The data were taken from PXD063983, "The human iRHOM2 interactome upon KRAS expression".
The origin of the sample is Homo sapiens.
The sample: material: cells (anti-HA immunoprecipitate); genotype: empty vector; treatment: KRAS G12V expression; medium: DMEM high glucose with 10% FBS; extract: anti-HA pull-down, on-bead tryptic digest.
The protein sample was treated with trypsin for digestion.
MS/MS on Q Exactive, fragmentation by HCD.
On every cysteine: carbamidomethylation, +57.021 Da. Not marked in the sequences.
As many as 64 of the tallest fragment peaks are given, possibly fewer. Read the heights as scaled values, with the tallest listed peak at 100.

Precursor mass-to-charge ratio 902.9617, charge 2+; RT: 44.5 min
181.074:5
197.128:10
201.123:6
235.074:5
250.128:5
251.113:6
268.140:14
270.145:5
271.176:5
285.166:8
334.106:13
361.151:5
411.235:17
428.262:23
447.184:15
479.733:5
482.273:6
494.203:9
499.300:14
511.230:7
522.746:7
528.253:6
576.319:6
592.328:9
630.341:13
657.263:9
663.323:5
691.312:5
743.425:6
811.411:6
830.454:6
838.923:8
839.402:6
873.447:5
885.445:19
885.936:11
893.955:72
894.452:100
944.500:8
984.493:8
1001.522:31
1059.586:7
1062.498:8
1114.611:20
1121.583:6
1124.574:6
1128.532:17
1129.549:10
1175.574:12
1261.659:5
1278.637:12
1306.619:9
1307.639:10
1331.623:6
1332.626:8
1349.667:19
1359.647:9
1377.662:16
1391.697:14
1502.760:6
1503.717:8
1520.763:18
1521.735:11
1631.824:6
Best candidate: QRENYLGNSLMAPVGR (99%)
Modified residues: none | Molecular formula: C76H125N25O24S | Explained intensity: 67% | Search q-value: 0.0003 | Source protein: Multiple myeloma tumor-associated protein 2 (MMTAG2, Q9BU76) | Measured neutral mass: 1803.909 Da
What each peak is:
197.13 internal-PV
201.12 internal-SL
268.14 b2-NH3
285.17 b2
411.24 y4-NH3
428.26 y4
482.27 y5-NH3
499.30 y5
511.23 b4-NH3
522.75 b9-H2O++
528.25 b4
630.34 y6
663.32 a5
691.31 b5
743.43 y7
830.45 y8
838.92 y15++
893.96 prec-H2O++
894.45 prec-NH3++
944.50 y9
984.49 y10-NH3
1001.52 y10
1062.50 b9
1114.61 y11
1175.57 b10
1306.62 b11
1349.67 a12
1359.65 b12-H2O
1377.66 b12
1391.70 y13
1502.76 y14-H2O
1503.72 y14-NH3
1520.76 y14